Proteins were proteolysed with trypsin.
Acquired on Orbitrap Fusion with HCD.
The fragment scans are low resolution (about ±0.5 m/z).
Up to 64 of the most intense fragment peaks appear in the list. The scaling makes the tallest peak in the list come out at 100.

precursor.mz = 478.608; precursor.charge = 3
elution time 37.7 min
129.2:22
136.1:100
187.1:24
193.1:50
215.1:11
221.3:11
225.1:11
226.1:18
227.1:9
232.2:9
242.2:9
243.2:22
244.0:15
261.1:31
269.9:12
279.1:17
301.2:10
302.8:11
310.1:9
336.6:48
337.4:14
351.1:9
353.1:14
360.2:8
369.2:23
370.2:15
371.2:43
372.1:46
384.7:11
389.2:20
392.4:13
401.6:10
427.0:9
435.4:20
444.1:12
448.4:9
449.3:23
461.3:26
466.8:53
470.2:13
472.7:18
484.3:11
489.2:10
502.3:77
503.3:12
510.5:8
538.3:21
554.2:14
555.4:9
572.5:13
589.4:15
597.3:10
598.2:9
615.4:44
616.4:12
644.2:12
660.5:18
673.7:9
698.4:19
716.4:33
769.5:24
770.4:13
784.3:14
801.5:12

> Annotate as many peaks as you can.
261.1 (y2), 389.2 (y3), 502.3 (y4), 615.4 (y5), 716.4 (y6), 371.2 (b3), 466.8 (b8++), 225.1 (b2-H2O), 226.1 (b2-NH3), 538.3 (b5-NH3), 801.5 (b7-H2O), 484.3 (b4 or y4-H2O), 136.1 (Imm-Y), 503.3 (y4 iso1), 616.4 (y5 iso1)

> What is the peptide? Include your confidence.
QNKLAYTLIQNK
Reliability: 99%

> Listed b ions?
b3 and b8.

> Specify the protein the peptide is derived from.
Phosphate-binding protein PstS (pstS, A0A2N9AIF1), residues 225 to 236; it is shared, with other genes numbering 1.

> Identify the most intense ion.
m/z 136.1 corresponds to Imm-Y, i.e. the immonium ion of tyrosine.